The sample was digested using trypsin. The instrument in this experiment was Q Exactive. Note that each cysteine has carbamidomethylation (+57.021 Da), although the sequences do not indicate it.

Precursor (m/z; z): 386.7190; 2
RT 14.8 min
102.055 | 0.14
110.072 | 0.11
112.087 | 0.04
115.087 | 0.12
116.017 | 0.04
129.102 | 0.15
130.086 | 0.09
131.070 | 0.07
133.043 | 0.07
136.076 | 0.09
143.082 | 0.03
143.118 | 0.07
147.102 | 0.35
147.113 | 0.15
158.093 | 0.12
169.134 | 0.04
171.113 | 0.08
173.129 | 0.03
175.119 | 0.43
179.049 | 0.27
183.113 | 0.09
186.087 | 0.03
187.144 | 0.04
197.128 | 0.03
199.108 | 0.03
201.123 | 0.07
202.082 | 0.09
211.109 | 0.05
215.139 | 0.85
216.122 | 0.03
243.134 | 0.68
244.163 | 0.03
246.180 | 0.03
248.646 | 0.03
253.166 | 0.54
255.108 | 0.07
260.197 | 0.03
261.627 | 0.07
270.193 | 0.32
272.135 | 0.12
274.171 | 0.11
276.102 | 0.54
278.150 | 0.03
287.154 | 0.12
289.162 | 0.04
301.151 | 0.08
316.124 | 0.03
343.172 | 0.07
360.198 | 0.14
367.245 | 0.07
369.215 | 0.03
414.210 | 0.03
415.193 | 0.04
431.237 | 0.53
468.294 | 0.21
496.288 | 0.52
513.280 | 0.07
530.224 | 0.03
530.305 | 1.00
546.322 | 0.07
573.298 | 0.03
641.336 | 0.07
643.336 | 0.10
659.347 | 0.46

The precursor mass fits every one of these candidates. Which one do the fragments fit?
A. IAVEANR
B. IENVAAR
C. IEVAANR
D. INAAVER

C.

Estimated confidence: 0.99
Fragment assignments:
- y5, 530.305
- a2, 215.139
- b2, 243.134
- y4, 431.237
- y6, 659.347
- y1, 175.119
- y3, 360.198
- imm. E, 102.055
- int AA-CO, 115.087
- y2-NH3, 272.135
- y1-NH3, 158.093
- int VA, 171.113
- y5-NH3, 513.280
- y6-H2O, 641.336
- int VA-CO, 143.118
- y3-NH3, 343.172
- imm. R-NH3, 112.087
- y2, 289.162
- y4-NH3, 414.210
- y4 2+, 216.122
- int AA, 143.082
- int AN, 186.087